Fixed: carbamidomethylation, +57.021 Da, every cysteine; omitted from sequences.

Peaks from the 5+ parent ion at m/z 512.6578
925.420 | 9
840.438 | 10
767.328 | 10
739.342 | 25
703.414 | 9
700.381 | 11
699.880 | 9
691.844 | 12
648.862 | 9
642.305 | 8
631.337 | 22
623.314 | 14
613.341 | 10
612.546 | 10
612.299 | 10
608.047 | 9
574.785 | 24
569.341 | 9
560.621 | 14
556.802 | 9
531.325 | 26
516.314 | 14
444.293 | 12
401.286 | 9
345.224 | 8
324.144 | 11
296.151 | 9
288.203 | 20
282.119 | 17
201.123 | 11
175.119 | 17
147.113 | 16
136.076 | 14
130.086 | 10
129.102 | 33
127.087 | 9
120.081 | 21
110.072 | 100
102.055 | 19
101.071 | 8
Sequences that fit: {"ISGHLDQEPSLHYADLDHSVLGR": "highly likely"}
Modifications: none; Calculated mass: 2558.2514 Da; Explained intensity: 43%; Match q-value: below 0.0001; Organism: Mus musculus; Neutral mass: 2558.253 Da
Fragment ions: immonium Q at 101.071 | immonium E at 102.055 | immonium H at 110.072 | immonium Y at 136.076 | y1 at 175.119 | b2 at 201.123 | int(SGH) at 282.119 | y3 at 345.224 | y4 at 444.293 | y5 at 531.325 | y15(3+) at 560.621 | b6 at 623.314 | y12(2+) at 691.844

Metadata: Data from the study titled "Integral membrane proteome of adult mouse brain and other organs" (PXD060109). The sample material stems from Mus musculus. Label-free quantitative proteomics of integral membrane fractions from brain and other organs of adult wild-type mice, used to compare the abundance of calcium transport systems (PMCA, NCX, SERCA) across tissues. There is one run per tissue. Recorded for this sample: genotype: wild type; material: lung; extract: integral membrane fraction (carbonate-extracted); time: adult. Proteins were digested with trypsin.